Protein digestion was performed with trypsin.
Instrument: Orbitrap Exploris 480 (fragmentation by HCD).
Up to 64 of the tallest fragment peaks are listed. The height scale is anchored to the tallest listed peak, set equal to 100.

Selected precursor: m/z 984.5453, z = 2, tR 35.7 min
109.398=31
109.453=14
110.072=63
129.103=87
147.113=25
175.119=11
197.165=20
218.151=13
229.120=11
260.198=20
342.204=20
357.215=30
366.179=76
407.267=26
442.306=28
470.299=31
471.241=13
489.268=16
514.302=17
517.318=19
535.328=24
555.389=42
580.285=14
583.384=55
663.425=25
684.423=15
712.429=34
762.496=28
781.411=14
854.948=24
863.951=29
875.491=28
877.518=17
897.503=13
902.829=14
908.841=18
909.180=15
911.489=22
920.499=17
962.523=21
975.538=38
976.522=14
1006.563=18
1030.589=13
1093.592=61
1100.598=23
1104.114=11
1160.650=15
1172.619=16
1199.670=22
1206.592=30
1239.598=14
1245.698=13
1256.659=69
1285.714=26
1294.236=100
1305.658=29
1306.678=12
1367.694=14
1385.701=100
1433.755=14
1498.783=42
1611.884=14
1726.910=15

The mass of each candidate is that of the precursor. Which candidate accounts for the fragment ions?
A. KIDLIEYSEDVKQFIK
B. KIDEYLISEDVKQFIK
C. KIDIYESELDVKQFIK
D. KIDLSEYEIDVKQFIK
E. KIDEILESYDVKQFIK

The answer is A. Number of matched b and y ions: 28 for A, 22 for B, 20 for C, 20 for D and 20 for E.

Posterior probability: 0.99
Fragment annotation: {"y1": 147.11, "y2": 260.20, "y3": 407.27, "y4": 535.33, "y5": 663.43, "y6": 762.50, "y7": 877.52, "y8": 1006.56, "y9": 1093.59, "y10": 1256.66, "y11": 1385.70, "y12": 1498.78, "y13": 1611.88, "y14": 1726.91, "y14^2": 863.95, "y15^2": 920.50, "b3": 357.22, "b4": 470.30, "b5": 583.38, "b6": 712.43, "b7": 875.49, "b8": 962.52, "b10": 1206.59, "b11": 1305.66, "b12": 1433.76, "b13^2": 781.41, "b14^2": 854.95, "b15^2": 911.49, "y1-H2O": 129.10, "y4-H2O": 517.32, "y11-H2O": 1367.69, "a4": 442.31, "a5": 555.39, "parent-H2O^2": 975.54, "int. ID": 229.12, "int. IDL": 342.20}